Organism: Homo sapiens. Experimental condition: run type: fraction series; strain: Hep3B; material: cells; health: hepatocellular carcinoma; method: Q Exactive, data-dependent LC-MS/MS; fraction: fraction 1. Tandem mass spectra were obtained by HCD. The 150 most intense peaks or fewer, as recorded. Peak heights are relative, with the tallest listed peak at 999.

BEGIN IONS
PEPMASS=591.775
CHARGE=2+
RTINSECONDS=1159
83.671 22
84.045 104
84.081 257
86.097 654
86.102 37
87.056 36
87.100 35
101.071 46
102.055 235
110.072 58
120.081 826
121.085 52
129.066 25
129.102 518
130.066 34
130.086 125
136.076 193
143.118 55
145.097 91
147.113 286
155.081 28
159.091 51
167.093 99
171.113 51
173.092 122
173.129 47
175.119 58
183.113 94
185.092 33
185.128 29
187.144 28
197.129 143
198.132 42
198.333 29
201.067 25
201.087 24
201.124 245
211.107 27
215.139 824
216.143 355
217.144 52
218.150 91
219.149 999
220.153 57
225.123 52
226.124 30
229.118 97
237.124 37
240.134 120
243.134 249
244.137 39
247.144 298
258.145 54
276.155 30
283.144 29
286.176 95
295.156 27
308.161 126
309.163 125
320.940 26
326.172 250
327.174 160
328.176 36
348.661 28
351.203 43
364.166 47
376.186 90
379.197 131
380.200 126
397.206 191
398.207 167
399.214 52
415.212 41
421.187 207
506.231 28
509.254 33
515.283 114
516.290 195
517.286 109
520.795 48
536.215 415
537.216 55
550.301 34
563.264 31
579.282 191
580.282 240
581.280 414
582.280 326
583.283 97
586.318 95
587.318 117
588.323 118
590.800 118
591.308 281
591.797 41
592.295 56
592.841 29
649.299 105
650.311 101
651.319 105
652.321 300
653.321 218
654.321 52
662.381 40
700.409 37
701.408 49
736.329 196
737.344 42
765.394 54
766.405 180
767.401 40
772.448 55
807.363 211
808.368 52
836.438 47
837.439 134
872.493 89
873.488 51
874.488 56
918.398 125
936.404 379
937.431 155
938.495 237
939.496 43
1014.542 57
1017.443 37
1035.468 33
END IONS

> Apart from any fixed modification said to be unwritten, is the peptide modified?
Yes, it bears deamidation on N7 and carbamidomethylation on C10.

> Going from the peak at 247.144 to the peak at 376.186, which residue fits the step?
The gap comes to 129.042. The residue that fits is glutamate (E), residue mass 129.043.

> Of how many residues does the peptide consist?
It contains 11 residues.

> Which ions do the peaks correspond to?
Imm-E-H2O = 84.05; Imm-K-NH3 = 84.08; Imm-L/I = 86.10; Imm-L/I 13C = 87.10; Imm-E = 102.06; Imm-F = 120.08; Imm-F 13C = 121.09; y1-H2O = 129.10; y1-NH3 = 130.09; y1 = 147.11; a2 = 219.15; a2 13C = 220.15; b2 = 247.14; y3 = 364.17; b3 = 376.19; y4 = 421.19; y5 = 536.22; y5 13C = 537.22; y6 = 649.30; y7 = 736.33; y8 = 807.36; y8 13C = 808.37; y9-H2O = 918.40; y9 = 936.40; y10 = 1035.47

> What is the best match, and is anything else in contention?
* FVEASLN(deam)GGC(cam)K 0.99